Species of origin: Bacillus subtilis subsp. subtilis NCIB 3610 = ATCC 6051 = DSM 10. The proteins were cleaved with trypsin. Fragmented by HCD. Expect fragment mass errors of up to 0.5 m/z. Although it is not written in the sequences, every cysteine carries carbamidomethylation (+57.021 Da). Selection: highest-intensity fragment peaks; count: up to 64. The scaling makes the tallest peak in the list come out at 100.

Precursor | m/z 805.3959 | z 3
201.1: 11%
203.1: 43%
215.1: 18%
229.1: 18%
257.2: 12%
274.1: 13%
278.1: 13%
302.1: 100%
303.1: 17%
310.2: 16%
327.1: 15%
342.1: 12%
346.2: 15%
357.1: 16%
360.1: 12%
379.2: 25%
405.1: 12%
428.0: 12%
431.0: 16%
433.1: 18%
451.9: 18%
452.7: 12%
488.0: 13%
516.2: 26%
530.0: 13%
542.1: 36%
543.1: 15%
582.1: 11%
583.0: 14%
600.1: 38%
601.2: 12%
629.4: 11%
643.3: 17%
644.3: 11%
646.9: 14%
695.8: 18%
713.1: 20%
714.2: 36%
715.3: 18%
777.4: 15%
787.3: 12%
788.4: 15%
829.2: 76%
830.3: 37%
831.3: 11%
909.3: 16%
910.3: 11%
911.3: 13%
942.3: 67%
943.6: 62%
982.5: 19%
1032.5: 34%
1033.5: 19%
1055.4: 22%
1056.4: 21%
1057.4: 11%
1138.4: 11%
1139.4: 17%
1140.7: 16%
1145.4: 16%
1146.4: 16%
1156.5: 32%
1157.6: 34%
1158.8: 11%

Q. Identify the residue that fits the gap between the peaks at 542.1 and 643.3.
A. Gap: 101.2 | Match: threonine (T) | Residue mass: 101.0

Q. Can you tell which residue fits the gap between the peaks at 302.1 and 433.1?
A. Delta = 131.0; match: methionine (M) (residue mass 131.0).

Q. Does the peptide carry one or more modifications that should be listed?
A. No, none.

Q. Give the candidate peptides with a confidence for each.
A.
  MAVMPNDTGDLLTLLDATYTMK (prob. 0.99)

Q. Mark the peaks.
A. 203.1: b2, 274.1: a3, 278.1: y2, 302.1: b3, 379.2: y3, 405.1: a4, 433.1: b4, 530.0: b5, 542.1: y4, 543.1: y4 13C, 643.3: y5, 714.2: y6, 715.3: y6 13C, 829.2: y7, 830.3: y7 13C, 942.3: y8, 1032.5: b10, 1033.5: b10 13C, 1055.4: y9, 1138.4: y10-H2O, 1139.4: y10-NH3, 1145.4: b11, 1156.5: y10

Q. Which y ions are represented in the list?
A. y2, y3, y4, y5, y6, y7, y8, y9 and y10.

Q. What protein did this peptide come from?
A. 3-dehydroquinate dehydratase (aroD, P35146), residues 171 to 192.

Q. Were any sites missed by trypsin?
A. Count: 0.

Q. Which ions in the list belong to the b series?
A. b2, b3, b4, b5, b10 and b11.